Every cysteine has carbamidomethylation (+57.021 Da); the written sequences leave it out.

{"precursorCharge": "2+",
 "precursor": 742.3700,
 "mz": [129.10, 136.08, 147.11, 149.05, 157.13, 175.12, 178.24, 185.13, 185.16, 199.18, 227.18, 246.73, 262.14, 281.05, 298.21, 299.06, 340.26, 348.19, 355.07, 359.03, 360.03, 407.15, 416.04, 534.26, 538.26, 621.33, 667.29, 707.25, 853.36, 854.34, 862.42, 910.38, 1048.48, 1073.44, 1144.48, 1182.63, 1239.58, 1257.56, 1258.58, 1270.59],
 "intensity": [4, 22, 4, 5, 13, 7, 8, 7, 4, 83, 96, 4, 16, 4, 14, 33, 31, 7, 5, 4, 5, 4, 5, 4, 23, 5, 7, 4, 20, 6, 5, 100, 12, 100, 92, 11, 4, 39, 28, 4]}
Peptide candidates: {"LLLAYGGQ[Deamidated]EFEDK": 0.95}
Mods: deamidation on Q8; Molecular formula: C68H102N14O23; Matched intensity: 80%; Backbone bonds with an ion: 9 of 12; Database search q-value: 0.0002; Protein: glutathione transferase (LOC113497263, A0A7E5VWQ0); Location: 20-32; Precursor neutral mass: 1482.725 Da
Peak labels: y1 at 147.11, y2 at 262.14, y4 at 538.26, y5 at 667.29, y7 at 853.36, y8 at 910.38, y9 at 1073.44, y10 at 1144.48, y11 at 1257.56, b2 at 227.18, b3 at 340.26, y1-H2O at 129.10, a2 at 199.18, internal LA-CO at 157.13, internal LA at 185.13, internal LLA at 298.21, internal LAY at 348.19, internal YGGQ[Deamidated] at 407.15, Imm-Y at 136.08

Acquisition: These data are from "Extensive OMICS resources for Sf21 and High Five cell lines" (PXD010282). The study's record names Spodoptera frugiperda and Trichoplusia ni. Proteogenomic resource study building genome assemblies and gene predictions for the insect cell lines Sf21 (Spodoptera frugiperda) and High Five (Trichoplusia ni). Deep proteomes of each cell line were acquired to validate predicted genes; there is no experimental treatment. Conditions of this sample: strain: High Five; material: cells; extract: tryptic peptides, high pH reversed-phase prefractionated; method: MaxQuant Andromeda peak list, HCD FTMS. The proteins had been digested by trypsin. Fragment peaks have been charge-reduced to 1+ wherever their charge could be determined.